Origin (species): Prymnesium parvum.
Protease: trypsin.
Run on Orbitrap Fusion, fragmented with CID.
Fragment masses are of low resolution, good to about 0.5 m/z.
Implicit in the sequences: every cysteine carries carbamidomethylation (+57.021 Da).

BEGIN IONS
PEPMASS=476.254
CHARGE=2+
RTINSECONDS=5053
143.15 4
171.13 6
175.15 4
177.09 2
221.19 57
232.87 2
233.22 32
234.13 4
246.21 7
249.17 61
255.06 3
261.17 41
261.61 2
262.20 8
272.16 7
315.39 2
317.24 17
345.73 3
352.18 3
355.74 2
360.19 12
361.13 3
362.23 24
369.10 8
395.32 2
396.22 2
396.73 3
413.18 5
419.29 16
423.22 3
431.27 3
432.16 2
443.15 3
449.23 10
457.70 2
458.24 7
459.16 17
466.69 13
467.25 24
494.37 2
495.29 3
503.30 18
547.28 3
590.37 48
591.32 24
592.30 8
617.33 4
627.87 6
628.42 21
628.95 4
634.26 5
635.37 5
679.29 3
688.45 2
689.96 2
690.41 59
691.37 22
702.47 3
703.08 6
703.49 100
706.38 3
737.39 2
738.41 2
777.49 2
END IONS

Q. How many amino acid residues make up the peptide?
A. The peptide is 8 residues long.

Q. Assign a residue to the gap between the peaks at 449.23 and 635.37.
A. Difference 186.14, in line with tryptophan (W) (residue mass 186.08).

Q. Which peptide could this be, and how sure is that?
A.
- TFLSWAAR [almost certain]

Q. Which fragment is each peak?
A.
ion	m/z
y1 +R	175.15
y2 +A	246.21
y3 +A	317.24
y4 +W	503.30
y5 +S	590.37
y6 +L	703.49
b2 +TF	249.17
b3 +L	362.23
b4 +S	449.23
b5 +W	635.37
b6 +A	706.38
b7 +A	777.49
b4-18	431.27
b5-18	617.33
b6-18	688.45
a2	221.19
parent-18^2	467.25
y5+i	591.32

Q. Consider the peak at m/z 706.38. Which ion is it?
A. What appears at m/z 706.38 is b6, namely the first 6 residues (TFLSWA), charge 1+.

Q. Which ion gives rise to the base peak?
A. The ion at m/z 703.49 is y6, corresponding to the last 6 residues (LSWAAR), charge 1+.

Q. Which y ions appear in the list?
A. y1, y2, y3, y4, y5 and y6.

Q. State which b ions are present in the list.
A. b2, b3, b4, b5, b6 and b7.